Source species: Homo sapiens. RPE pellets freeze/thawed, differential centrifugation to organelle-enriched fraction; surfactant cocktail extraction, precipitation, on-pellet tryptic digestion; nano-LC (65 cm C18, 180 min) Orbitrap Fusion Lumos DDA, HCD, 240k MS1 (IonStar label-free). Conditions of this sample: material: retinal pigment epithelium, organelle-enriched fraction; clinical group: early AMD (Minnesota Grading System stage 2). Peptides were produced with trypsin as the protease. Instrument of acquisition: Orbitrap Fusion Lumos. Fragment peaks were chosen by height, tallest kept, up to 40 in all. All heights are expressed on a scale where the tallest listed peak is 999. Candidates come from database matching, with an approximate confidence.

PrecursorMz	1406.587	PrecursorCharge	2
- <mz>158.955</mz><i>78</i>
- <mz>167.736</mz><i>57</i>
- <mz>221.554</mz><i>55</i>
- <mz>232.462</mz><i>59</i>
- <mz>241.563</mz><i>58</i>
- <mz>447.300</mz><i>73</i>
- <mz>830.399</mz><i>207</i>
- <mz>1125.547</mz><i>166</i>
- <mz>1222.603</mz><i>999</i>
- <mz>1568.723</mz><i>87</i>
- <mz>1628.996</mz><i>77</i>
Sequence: WENEEEEEEEEQPPPTPVSGEEGR
Conf.: low
Neutral mass: 2811.159 Da
Annotation:
- <mz>158.955</mz><i>78</i> = none
- <mz>167.736</mz><i>57</i> = none
- <mz>221.554</mz><i>55</i> = none
- <mz>232.462</mz><i>59</i> = none
- <mz>241.563</mz><i>58</i> = none
- <mz>447.300</mz><i>73</i> = none
- <mz>830.399</mz><i>207</i> = y8
- <mz>1125.547</mz><i>166</i> = y11
- <mz>1222.603</mz><i>999</i> = y12
- <mz>1568.723</mz><i>87</i> = none
- <mz>1628.996</mz><i>77</i> = none